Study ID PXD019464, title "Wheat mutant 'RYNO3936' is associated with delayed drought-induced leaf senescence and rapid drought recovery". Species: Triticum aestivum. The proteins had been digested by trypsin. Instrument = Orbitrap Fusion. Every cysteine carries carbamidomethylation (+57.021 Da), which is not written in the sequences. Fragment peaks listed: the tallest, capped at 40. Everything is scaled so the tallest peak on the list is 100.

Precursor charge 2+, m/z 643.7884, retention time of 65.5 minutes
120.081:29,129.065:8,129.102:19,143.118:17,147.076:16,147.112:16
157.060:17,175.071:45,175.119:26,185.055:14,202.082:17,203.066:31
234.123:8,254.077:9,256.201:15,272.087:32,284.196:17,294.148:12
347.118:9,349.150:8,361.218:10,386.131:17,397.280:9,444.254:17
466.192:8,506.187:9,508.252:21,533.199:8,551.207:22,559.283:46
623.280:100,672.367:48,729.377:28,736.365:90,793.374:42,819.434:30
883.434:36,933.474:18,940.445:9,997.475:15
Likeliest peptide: DSSNFIDM(ox)SVR
Certainty: secure, 99%
Mods: oxidation on M8
Order not fixed by the main ion series: D1-S2, S9-V10
Assigned peaks:
| m/z | ion |
|---|---|
| 120.081 | imm(F) |
| 175.071 | a2 |
| 175.119 | y1 |
| 185.055 | b2-H2O |
| 202.082 | internal SN |
| 203.066 | b2 |
| 272.087 | b3-H2O |
| 349.150 | internal SNF |
| 361.218 | y3 |
| 386.131 | b4-H2O |
| 444.254 | y4-CH4SO |
| 508.252 | y4 |
| 533.199 | b5-H2O |
| 551.207 | b5 |
| 559.283 | y5-CH4SO |
| 623.280 | y5 |
| 672.367 | y6-CH4SO |
| 736.365 | y6 |
| 819.434 | y7-CH4SO |
| 883.434 | y7 |
| 933.474 | y8-CH4SO |
| 997.475 | y8 |